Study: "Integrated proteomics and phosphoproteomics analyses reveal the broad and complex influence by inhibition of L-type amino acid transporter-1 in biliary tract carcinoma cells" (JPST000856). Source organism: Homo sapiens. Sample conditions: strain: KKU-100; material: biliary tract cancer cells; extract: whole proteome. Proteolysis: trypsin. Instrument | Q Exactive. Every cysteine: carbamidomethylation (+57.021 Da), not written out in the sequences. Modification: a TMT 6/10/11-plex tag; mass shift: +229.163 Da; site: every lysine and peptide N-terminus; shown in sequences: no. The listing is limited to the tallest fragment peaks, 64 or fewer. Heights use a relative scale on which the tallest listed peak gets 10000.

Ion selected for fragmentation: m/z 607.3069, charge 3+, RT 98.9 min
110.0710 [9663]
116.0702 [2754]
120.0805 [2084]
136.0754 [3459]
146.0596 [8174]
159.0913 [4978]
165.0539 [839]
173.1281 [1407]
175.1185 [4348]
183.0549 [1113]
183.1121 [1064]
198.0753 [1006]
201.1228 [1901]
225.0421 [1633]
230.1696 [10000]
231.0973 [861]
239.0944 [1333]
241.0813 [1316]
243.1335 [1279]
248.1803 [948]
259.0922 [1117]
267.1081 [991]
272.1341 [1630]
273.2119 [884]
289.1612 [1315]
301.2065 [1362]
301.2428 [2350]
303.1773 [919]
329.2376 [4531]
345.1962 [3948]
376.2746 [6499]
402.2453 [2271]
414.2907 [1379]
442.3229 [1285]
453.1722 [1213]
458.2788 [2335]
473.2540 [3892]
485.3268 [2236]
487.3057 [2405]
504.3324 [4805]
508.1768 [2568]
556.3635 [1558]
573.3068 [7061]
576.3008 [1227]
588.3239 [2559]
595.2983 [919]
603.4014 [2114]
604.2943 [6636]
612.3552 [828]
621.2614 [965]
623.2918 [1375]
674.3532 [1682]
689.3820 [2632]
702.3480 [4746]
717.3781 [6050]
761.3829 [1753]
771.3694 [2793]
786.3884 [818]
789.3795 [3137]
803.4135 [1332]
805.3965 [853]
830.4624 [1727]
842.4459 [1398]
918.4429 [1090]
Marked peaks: [(175.12, "y1"), (289.16, "y2"), (402.25, "y3"), (588.32, "y4"), (803.41, "y6"), (918.44, "y7"), (329.24, "b1"), (458.28, "b2"), (573.31, "b3"), (702.35, "b4"), (789.38, "b5"), (272.13, "y2-NH3"), (786.39, "y6-NH3"), (771.37, "b5-H2O"), (301.24, "a1"), (674.35, "a4"), (761.38, "a5"), (159.09, "Imm-W"), (230.17, "cleaved tag")]
ID: VEDESLDNTWLNR
Confidence: very strong
Modifications: only the fixed ones | Theoretical neutral mass: 1818.8951 Da | Bonds covered: 11 of 12 | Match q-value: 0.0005